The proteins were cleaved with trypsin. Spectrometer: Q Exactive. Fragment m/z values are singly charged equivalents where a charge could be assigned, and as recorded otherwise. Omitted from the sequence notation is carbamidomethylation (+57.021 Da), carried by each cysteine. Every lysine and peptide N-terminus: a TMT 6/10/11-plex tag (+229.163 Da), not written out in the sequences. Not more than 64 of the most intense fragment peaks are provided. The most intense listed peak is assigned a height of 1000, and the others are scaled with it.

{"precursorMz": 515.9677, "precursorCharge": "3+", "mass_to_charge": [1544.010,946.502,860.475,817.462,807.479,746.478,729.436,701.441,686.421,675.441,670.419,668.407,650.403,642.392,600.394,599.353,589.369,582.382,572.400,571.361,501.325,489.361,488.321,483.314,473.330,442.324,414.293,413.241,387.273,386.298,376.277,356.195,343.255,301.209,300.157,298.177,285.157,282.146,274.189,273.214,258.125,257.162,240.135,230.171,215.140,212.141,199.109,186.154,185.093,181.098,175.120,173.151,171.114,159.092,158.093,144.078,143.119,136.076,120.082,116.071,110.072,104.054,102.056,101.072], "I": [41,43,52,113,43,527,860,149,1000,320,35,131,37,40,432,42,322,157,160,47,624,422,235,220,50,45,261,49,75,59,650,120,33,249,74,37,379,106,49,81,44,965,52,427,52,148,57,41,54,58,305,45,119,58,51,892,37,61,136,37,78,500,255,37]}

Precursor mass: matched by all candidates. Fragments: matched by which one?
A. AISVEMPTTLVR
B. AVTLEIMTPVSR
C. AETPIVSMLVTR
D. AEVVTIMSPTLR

A, sequence AISVEMPTTLVR. Matches (b and y ions) = 14 for A, 3 for B, 3 for C and 4 for D.

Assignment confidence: very strong
Peak annotations:
- 175.120: y1+
- 274.189: y2+
- 387.273: y3+
- 488.321: y4+
- 589.369: y5+
- 686.421: y6+
- 817.462: y7+
- 946.502: y8+
- 301.209: b1+
- 414.293: b2+
- 501.325: b3+
- 600.394: b4+
- 729.436: b5+
- 860.475: b6+
- 158.093: y1-NH3+
- 257.162: y2-NH3+
- 571.361: y5-H2O+
- 668.407: y6-H2O+
- 483.314: b3-H2O+
- 582.382: b4-H2O+
- 273.214: a1+
- 386.298: a2+
- 473.330: a3+
- 572.400: a4+
- 701.441: a5+
- 171.114: internal PT-CO
- 181.098: internal PT-H2O
- 199.109: internal PT
- 215.140: internal TL
- 282.146: internal PTT-H2O
- 300.157: internal PTT
- 413.241: internal PTTL
- 102.056: Imm-E
- 104.054: Imm-M
- 230.171: whole tag